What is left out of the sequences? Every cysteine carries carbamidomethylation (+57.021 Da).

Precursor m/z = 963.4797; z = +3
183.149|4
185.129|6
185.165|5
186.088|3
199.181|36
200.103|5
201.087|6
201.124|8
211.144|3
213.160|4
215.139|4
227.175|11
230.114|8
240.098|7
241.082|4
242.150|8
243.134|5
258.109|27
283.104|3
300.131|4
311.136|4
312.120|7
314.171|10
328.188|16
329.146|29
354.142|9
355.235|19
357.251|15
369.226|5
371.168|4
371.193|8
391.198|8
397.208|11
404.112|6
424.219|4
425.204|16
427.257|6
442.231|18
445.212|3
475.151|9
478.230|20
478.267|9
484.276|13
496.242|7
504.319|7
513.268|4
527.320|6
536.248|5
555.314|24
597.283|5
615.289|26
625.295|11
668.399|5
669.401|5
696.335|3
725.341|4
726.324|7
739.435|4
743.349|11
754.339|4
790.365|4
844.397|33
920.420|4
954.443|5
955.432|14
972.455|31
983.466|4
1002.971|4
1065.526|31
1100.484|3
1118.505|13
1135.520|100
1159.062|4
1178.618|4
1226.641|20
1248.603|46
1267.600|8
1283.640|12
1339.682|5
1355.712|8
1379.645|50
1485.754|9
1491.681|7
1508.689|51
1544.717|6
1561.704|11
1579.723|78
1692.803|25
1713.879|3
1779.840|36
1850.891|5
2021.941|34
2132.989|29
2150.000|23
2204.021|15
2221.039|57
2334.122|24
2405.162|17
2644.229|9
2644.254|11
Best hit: LIQEALAQGNASLAEMIYQTQHSFD[-18.0106]K
Reliability: fairly high
Formula: C127H198N34O41S
Calculated mass: 2887.4174 Da
Matched intensity: 76%
Cleavages seen: 21 of 25
Protein match: Coatomer subunit alpha (COP1, P53622)
Location: 681-706
Species: Saccharomyces cerevisiae
Labelled peaks: y3 at 391.20 | y4 at 478.23 | y5 at 615.29 | y6 at 743.35 | y7 at 844.40 | y8 at 972.46 | y9 at 1135.52 | y10 at 1248.60 | y11 at 1379.65 | y12 at 1508.69 | y13 at 1579.72 | y13++ at 790.37 | y14 at 1692.80 | y15 at 1779.84 | y16 at 1850.89 | y18 at 2021.94 | y19 at 2150.00 | y20 at 2221.04 | y21 at 2334.12 | y22 at 2405.16 | y23++ at 1267.60 | b2 at 227.18 | b3 at 355.24 | b4 at 484.28 | b5 at 555.31 | b6 at 668.40 | b7 at 739.44 | y5-H2O at 597.28 | y6-H2O at 725.34 | y6-NH3 at 726.32 | y8-H2O at 954.44 | y8-NH3 at 955.43 | y13-H2O at 1561.70 | y19-NH3 at 2132.99 | y20-NH3 at 2204.02 | y24-H2O at 2644.25 | b12-H2O at 1178.62 | a2 at 199.18 | a5 at 527.32 | internal AL at 185.13 | internal QG at 186.09 | internal AQ at 200.10 | internal EA at 201.09 | internal SL at 201.12 | internal QT at 230.11 | internal QE-H2O at 240.10 | internal IQ at 242.15 | internal QE at 258.11 | internal QGN at 300.13 | internal QEA-H2O at 311.14 | internal EAL at 314.17 | internal QEA at 329.15 | internal AQGN at 371.17 | internal IQE at 371.19 | internal IQEA at 442.23 | internal LAEM at 445.21

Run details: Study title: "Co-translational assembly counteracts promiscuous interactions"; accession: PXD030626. Sample species: Saccharomyces cerevisiae. Conditions of this sample: material: affinity pull-down eluate. Proteins were subjected to digestion with trypsin. The peptides were measured on Orbitrap Fusion Lumos. Charge deconvolution was applied to those fragments whose charge was readable.